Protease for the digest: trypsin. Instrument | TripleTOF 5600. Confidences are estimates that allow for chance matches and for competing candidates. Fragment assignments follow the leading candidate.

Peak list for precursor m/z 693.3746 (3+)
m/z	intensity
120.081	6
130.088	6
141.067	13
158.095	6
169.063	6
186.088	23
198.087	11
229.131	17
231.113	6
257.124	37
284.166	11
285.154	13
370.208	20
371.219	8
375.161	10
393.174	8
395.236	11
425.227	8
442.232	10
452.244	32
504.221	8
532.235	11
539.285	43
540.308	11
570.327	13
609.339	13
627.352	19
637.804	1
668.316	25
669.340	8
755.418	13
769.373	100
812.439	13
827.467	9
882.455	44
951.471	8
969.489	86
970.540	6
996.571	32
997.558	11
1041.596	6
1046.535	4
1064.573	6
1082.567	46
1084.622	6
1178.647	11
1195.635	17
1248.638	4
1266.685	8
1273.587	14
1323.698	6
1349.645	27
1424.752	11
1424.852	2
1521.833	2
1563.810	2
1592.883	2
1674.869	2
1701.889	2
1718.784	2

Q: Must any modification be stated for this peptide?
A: No, nothing to report.

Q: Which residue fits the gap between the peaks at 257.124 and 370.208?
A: The distance between the peaks is 113.084, which fits the residue mass of leucine or isoleucine (L/I), 113.084.

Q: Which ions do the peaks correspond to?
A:
395.236 → y3 +FTK
452.244 → y4 +G
539.285 → y5 +S
668.316 → y6 +E
769.373 → y7 +T
882.455 → y8 +L
969.489 → y9 +S
1082.567 → y10 +L
1195.635 → y11 +I
1266.685 → y12 +A
1323.698 → y13 +G
1424.752 → y14 +T
186.088 → b2 +NA
257.124 → b3 +A
370.208 → b4 +I
755.418 → b9
812.439 → b10 +G
130.088 → y1-NH3
951.471 → y9-H2O
1064.573 → y10-H2O
169.063 → b2-NH3
1178.647 → b14-H2O
1521.833 → b17-H2O
158.095 → a2
229.131 → a3
285.154 → int GGAV
393.174 → int SGFT
120.081 → immonium F

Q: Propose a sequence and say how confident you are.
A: NAAIGGAVTGAILSLTESGFTK
Confidence: 99%

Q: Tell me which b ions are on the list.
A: b2, b3, b4, b9 and b10.

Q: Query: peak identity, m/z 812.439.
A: Ion b10 is the peak at m/z 812.439: the first 10 residues (NAAIGGAVTG), charge 1+.

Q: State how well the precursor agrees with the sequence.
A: The calculated m/z comes out at 693.3758, for an error of -1.7 ppm.

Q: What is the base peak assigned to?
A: m/z 769.373 is assigned as y7, that is, the last 7 residues (TESGFTK), charge 1+.